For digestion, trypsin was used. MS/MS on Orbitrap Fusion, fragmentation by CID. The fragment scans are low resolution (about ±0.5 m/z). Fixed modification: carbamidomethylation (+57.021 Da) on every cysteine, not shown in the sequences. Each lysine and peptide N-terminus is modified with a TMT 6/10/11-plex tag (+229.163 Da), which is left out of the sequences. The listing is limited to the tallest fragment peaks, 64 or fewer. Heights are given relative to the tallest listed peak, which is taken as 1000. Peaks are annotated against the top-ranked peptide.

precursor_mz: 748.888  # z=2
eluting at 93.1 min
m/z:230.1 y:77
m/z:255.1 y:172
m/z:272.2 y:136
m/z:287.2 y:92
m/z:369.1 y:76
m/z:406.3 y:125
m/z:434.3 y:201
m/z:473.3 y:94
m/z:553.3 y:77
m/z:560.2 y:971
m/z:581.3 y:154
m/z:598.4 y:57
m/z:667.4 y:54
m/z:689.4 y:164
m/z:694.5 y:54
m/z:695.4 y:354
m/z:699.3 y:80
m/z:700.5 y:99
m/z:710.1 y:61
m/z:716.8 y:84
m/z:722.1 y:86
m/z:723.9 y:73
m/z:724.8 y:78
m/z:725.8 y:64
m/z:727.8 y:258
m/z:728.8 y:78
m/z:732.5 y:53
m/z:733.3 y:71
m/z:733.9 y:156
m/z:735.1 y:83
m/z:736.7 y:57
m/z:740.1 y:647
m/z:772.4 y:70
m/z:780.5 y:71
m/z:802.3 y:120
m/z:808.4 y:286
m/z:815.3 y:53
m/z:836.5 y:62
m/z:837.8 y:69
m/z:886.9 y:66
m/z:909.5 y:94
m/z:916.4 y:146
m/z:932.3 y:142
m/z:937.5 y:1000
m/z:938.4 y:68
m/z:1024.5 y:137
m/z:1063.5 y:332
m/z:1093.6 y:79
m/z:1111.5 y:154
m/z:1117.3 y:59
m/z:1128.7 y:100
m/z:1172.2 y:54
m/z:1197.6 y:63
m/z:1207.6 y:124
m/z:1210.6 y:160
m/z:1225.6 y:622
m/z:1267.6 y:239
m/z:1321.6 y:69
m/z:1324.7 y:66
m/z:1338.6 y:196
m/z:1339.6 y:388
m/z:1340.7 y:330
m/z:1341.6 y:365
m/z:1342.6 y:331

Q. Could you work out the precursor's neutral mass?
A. That works out to 1495.761 Da: (m/z − 1.00728) × 2.

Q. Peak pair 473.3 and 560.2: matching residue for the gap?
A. Measured gap 86.9 versus residue mass 87.0: a match to serine (S).

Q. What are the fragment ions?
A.
- y(2)+ +PR, 272.2
- y(4)+ +SN, 473.3
- y(5)+ +S, 560.2
- y(6)+ +E, 689.4
- y(7)+ +L, 802.3
- y(8)+ +N, 916.4
- y(9)+ +F, 1063.5
- y(10)+ +F, 1210.6
- b(1)+ +G, 287.2
- b(2)+ +F, 434.3
- b(3)+ +F, 581.3
- b(4)+ +N, 695.4
- b(5)+ +L, 808.4
- b(6)+ +E, 937.5
- b(7)+ +S, 1024.5
- b(8)+ +S, 1111.5
- b(9)+ +N, 1225.6
- y(2)-NH3+, 255.1
- y(3)-NH3+, 369.1
- b(8)-H2O+, 1093.6
- b(9)-H2O+, 1207.6
- a(2)+, 406.3
- a(3)+, 553.3
- a(4)+, 667.4
- a(5)+, 780.5
- a(6)+, 909.5
- a(9)+, 1197.6
- precursor-H2O++, 740.1
- b(6)+ iso1, 938.4

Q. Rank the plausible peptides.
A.
- GFFNLESSNPR, probability 99%